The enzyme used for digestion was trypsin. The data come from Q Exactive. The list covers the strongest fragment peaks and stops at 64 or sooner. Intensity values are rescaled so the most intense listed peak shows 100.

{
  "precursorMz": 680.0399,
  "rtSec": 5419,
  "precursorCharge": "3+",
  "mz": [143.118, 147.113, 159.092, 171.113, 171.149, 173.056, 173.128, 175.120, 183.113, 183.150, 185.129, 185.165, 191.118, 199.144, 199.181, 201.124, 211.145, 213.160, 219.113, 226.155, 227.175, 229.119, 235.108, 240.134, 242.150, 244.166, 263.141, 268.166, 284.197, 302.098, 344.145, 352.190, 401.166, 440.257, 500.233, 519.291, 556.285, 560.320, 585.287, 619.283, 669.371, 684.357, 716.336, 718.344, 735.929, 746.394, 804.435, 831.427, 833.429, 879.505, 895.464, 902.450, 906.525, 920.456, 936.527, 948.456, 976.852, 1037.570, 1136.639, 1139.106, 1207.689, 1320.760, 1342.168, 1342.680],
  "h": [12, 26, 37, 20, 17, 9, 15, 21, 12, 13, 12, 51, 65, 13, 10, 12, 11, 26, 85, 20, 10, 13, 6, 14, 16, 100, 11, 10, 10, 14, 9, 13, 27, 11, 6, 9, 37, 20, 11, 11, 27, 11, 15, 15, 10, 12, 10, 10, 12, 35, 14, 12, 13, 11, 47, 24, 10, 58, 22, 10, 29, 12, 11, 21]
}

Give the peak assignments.
147.113 = y1+, 556.285 = y6+, 669.371 = y7+, 879.505 = y9+, 440.257 = y9++, 936.527 = y10+, 1037.570 = y11+, 519.291 = y11++, 1136.639 = y12+, 1207.689 = y13+, 1320.760 = y14+, 219.113 = b2+, 718.344 = b7+, 831.427 = b8+, 560.320 = y12-NH3++, 191.118 = a2+, 143.118 = int. AV-CO, 171.113 = int. AV, 173.056 = int. GD, 173.128 = int. VT-CO, 183.113 = int. VT-H2O, 183.150 = int. PL-CO, 185.129 = int. IA, 185.165 = int. VI-CO, 199.181 = int. LL-CO, 201.124 = int. VT, 211.145 = int. PL, 213.160 = int. VI, 227.175 = int. LL, 229.119 = int. EV, 268.166 = int. GPL, 284.197 = int. VIA, 302.098 = int. GDE, 344.145 = int. DEV, 401.166 = int. VGDE

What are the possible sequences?
FAVGDEVIAVTGPLLGGHASK (very strong, 99%)

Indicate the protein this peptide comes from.
Mixed type I polyketide synthase-peptide synthetase (MXAN_3933, Q1D5G0), residues 158 to 178.

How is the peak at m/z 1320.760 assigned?
Ion: y14+. m/z: 1320.760. Corresponds to the last 14 residues (IAVTGPLLGGHASK), charge 1+.

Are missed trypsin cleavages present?
No missed sites.